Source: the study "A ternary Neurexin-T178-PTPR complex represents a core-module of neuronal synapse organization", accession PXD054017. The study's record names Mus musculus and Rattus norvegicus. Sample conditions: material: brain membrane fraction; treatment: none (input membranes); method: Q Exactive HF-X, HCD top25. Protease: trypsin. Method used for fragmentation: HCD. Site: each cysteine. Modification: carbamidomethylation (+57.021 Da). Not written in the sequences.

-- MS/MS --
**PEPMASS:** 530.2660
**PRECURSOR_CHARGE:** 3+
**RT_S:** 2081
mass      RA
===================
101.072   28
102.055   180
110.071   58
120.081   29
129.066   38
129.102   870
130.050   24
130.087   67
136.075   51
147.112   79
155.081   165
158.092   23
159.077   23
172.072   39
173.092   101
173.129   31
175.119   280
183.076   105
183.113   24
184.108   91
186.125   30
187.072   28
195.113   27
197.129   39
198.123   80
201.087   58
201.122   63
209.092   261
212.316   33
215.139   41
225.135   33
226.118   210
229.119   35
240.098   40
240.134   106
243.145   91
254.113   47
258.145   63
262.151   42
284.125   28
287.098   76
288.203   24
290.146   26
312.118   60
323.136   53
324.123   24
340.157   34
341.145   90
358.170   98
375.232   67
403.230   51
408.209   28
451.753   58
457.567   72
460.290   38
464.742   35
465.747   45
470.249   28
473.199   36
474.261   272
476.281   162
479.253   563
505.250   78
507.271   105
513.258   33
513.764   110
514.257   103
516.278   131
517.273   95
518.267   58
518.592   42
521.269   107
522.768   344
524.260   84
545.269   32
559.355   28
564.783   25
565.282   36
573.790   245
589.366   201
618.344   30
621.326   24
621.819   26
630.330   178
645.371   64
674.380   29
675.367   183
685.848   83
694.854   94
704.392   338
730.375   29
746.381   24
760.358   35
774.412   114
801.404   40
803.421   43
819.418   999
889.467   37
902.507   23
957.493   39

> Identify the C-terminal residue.
R, that is, arginine.

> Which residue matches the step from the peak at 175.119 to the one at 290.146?
The distance between the peaks is 115.027, which fits the residue mass of aspartate (D), 115.027.

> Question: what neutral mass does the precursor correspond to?
Take the m/z, subtract 1.00728, multiply what remains by 3, and you get 1587.776 Da.

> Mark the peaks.
y1 +R at 175.119, y2 +D at 290.146, y3 +L at 403.230, y4 +N at 517.273, y5 +K at 645.371, y6 +E at 774.412, y7 +K at 902.507, y7^2 at 451.753, y8^2 +E at 516.278, y9^2 +D at 573.790, y10^2 +L at 630.330, y11^2 +E at 694.854, y12^2 +A at 730.375, b2 +EA at 201.087, y1-NH3 at 158.092, y8-H2O^2 at 507.271, y9-H2O^2 at 564.783, y9-NH3^2 at 565.282, y10-H2O^2 at 621.326, y10-NH3^2 at 621.819, y11-H2O^2 at 685.848, b2-H2O at 183.076, b3-H2O at 312.118, a1 at 102.055, a2 at 173.092, prec-H2O^3 at 524.260

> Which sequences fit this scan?
EAELDEKEKNLDR, 99%

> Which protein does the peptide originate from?
Isoform 7 of Ankyrin-2 (Ank2, Q8C8R3-7, Mus musculus), residues 13 to 25.